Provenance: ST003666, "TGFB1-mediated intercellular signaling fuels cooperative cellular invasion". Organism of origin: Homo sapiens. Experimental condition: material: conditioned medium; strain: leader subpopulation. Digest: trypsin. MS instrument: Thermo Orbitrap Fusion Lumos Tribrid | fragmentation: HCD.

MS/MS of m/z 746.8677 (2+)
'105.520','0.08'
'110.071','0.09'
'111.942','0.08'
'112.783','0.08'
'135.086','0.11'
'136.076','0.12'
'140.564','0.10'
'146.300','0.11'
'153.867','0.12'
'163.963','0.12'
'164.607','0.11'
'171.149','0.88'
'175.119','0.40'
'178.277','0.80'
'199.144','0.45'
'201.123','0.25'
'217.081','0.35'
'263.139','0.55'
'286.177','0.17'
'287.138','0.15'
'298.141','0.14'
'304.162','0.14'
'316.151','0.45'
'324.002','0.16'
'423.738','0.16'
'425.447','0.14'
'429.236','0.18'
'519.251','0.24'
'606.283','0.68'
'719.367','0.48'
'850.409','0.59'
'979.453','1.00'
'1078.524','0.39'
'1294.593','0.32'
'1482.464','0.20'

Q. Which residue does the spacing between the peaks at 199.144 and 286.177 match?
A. The gap comes to 87.033. The residue that fits is serine (S), residue mass 87.032.

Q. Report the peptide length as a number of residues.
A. It contains 13 residues.

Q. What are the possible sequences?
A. VVSEVEMLSSQER, probability 99%

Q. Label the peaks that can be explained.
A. 171.15 -> a2; 175.12 -> y1; 199.14 -> b2; 201.12 -> internal LS; 217.08 -> internal SE; 286.18 -> b3; 287.14 -> y2-NH3; 298.14 -> internal VSE-H2O; 304.16 -> y2; 316.15 -> internal VSE; 519.25 -> y4; 606.28 -> y5; 719.37 -> y6; 850.41 -> y7; 979.45 -> y8; 1078.52 -> y9; 1294.59 -> y11

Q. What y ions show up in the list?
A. y1, y2, y4, y5, y6, y7, y8, y9 and y11.

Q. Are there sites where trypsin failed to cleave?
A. It has none.